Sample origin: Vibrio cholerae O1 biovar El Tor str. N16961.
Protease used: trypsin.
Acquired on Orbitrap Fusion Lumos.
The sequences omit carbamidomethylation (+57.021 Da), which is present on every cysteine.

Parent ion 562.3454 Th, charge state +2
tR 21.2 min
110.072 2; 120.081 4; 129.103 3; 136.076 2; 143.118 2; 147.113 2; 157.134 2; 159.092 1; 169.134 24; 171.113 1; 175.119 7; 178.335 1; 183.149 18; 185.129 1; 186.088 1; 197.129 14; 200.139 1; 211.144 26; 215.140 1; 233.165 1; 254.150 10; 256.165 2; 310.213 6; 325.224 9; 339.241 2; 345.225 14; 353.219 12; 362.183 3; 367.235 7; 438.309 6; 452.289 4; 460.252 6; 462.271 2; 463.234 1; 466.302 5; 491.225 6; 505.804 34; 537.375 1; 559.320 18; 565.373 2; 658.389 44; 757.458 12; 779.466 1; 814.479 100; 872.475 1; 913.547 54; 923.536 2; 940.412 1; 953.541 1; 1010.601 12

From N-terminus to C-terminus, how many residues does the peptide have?
11 amino acid residues.

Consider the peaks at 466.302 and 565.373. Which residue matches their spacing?
Spacing 99.071 -> valine (V), residue mass 99.068.

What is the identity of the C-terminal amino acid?
It is arginine (R).

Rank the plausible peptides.
LPVGVVVDAVR
Match probability: 0.99

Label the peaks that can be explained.
y1 +R 175.119 | y3 +AV 345.225 | y4 +D 460.252 | y5 +V 559.320 | y6 +V 658.389 | y7 +V 757.458 | y8 +G 814.479 | y9 +V 913.547 | y10 +P 1010.601 | y10^2+ 505.804 | b2 +LP 211.144 | b3 +V 310.213 | b4 +G 367.235 | b5 +V 466.302 | b6 +V 565.373 | b8 +VD 779.466 | a2 183.149 | a4 339.241 | a5 438.309 | a6 537.375 | int. AV-28 143.118 | int. PV-28 169.134 | int. AV 171.113 | int. PV 197.129 | int. PVG 254.150 | int. VGV 256.165 | int. PVGV 353.219 | int. PVGVV 452.289

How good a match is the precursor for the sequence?
Theoretical m/z = 562.3453, thus error = +0.1 ppm.

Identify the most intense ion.
At m/z 814.479: y8, corresponding to the last 8 residues (GVVVDAVR), charge 1+.

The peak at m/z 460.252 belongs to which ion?
m/z 460.252 is y4: the last 4 residues (DAVR), charge 1+.

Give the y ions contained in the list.
y1, y3, y4, y5, y6, y7, y8, y9 and y10.